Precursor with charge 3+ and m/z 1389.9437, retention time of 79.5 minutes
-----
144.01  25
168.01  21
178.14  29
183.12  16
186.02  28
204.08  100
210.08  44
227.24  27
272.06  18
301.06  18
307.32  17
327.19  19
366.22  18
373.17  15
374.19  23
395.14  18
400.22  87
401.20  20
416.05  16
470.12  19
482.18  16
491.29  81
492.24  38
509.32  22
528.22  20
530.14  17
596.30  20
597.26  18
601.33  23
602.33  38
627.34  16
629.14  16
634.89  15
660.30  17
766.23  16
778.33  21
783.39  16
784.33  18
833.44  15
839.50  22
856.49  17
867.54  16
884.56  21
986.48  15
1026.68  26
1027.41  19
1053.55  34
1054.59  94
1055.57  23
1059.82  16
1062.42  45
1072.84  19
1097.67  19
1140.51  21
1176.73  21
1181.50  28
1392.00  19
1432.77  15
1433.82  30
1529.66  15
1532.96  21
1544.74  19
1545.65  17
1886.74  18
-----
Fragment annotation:
307.32: y2+ +C[Carbamidomethyl]K
491.29: y4+ +PS
867.54: y7+ +TFQ
1053.55: y9+ +GE
1140.51: y10+ +S
634.89: y11++ +Q
1544.74: y13+ +IY
400.22: b3+ +[Carbamidomethyl]-RAD
783.39: b7+
884.56: b8+ +T
1054.59: b10+ +GI
1432.77: b13+ +C[Carbamidomethyl]M[Oxidation]A
601.33: y5-H2O+
602.33: y5-NH3+
627.34: a6+
856.49: a8+
401.20: b3+ isotope
1055.57: b10+ isotope
1545.65: y13+ isotope
ID: [Carbamidomethyl]-RADPSAQTGIC[Carbamidomethyl]M[Oxidation]AVEGDNC[Carbamidomethyl]VFDGVIYQSGETFQPSC[Carbamidomethyl]K
Confidence in the match: very low
Not ruled out: nothing close
Neutral mass: 4166.809 Da

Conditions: The digest was prepared with trypsin. Fragmentation used: HCD. MS2 resolution: low (0.5 m/z tolerance).